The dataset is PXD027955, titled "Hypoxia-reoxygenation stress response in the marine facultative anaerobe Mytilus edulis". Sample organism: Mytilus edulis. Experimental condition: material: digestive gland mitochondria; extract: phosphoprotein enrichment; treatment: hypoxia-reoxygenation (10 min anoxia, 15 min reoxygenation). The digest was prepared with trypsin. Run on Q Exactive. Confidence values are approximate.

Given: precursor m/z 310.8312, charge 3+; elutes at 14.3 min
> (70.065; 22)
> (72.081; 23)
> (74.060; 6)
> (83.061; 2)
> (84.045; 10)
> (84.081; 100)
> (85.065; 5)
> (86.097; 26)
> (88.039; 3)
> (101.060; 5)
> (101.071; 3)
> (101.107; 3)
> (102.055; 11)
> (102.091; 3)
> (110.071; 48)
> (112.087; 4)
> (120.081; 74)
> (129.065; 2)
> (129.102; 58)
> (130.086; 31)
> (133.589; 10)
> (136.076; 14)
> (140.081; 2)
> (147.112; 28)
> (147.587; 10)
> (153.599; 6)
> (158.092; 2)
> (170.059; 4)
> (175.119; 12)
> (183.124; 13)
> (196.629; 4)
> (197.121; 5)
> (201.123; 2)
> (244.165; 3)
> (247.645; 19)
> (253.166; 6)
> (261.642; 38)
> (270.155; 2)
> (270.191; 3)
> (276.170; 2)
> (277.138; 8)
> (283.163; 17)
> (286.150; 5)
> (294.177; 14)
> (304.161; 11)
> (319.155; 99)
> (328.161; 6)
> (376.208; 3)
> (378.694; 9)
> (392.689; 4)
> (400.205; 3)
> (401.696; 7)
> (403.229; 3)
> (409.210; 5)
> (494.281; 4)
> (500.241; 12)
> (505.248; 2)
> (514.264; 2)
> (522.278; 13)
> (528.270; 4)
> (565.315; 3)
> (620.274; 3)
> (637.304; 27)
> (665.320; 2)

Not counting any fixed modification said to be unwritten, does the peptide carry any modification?
Negative.

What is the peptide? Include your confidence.
HRVEDFK [very strong]

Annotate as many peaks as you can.
m/z 147.11: y1
m/z 74.06: y1^2
m/z 294.18: y2
m/z 409.21: y3
m/z 147.59: b2^2
m/z 197.12: b3^2
m/z 522.28: b4
m/z 261.64: b4^2
m/z 637.30: b5
m/z 319.16: b5^2
m/z 392.69: b6^2
m/z 129.10: y1-18
m/z 130.09: y1-17
m/z 276.17: y2-18
m/z 277.14: b2-17
m/z 376.21: b3-17
m/z 505.25: b4-17
m/z 620.27: b5-17
m/z 494.28: a4
m/z 72.08: imm. V
m/z 84.05: imm. E-18
m/z 84.08: imm. K-17
m/z 88.04: imm. D
m/z 101.11: imm. K
m/z 102.06: imm. E
m/z 110.07: imm. H
m/z 112.09: imm. R-17
m/z 120.08: imm. F